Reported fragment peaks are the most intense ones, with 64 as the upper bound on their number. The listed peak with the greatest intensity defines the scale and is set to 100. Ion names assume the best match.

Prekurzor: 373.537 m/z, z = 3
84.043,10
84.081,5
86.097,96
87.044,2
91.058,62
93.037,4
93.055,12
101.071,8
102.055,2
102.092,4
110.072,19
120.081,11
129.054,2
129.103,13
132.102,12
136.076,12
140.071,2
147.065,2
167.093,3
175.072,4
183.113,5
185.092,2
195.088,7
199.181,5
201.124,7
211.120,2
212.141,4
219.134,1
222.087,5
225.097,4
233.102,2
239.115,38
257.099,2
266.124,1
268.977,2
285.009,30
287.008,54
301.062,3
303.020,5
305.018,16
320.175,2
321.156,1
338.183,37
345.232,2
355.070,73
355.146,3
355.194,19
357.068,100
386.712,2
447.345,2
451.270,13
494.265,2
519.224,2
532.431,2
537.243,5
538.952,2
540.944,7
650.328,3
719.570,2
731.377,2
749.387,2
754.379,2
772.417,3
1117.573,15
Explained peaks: 84.043 [immonium Q-NH3], 86.097 [immonium L/I], 101.071 [immonium Q], 110.072 [immonium H], 132.102 [y1], 201.124 [y2-H2O], 211.120 [a2], 219.134 [y2], 239.115 [b2], 320.175 [b3-H2O], 338.183 [b3], 386.712 [b7++], 451.270 [b4], 537.243 [int(PSHQS)], 650.328 [y6-H2O], 772.417 [b7]
Best candidate: THVLPSHQSL (prob. 99%)
Mods: none | Chemical formula: C49H79N15O15 | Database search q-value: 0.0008 | From protein: SH3 domain-binding protein 2 (SH3BP2, P78314) | Precursor neutral mass: 1117.589 Da | Stretches of unproven order: T1-H2, P5-H7

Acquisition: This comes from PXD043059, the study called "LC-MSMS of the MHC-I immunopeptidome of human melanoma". The sample was prepared from Homo sapiens. Experimental condition: extract: MHC class I immunoprecipitated peptides. The samples were not digested with a protease. Acquired on orbitrap.